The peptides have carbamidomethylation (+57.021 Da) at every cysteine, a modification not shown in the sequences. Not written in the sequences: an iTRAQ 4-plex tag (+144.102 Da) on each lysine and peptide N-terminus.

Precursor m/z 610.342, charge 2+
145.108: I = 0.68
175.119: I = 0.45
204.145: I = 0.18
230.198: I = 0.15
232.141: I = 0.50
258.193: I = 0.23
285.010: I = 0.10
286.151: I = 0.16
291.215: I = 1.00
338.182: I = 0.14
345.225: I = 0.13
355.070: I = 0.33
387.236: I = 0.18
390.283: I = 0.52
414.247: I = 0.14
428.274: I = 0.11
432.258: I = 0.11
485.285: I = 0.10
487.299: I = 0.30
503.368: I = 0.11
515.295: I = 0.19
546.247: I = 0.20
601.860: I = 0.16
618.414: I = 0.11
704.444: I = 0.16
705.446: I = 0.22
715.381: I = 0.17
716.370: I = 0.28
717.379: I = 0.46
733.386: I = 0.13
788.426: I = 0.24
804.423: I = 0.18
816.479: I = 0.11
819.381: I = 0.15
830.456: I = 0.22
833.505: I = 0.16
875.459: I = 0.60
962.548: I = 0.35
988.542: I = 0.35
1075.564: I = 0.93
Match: SISATEAIQR (0.99)
Mods: only the fixed ones; Calculated monoisotopic mass: 1218.6690 Da; Bond coverage: 6 of 9; From protein: NLR family member X1 (Nlrx1, Q3TL44); Taxon: Mus musculus; Measured neutral mass: 1218.669 Da
Matched peaks: 175.12 -> y1; 487.30 -> y4; 788.43 -> y7; 875.46 -> y8; 988.54 -> y9; 232.14 -> b1; 345.23 -> b2; 432.26 -> b3; 733.39 -> b6; 804.42 -> b7; 286.15 -> y2-NH3; 414.25 -> b3-H2O; 485.29 -> b4-H2O; 715.38 -> b6-H2O; 204.15 -> a1; 145.11 -> intact tag

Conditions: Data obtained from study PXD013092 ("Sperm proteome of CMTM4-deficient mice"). The sample comes from Mus musculus. Sample details: material: sperm; itraq mix: Cmtm4 knockout and wild type. The protease used was trypsin. Instrument used: Q Exactive.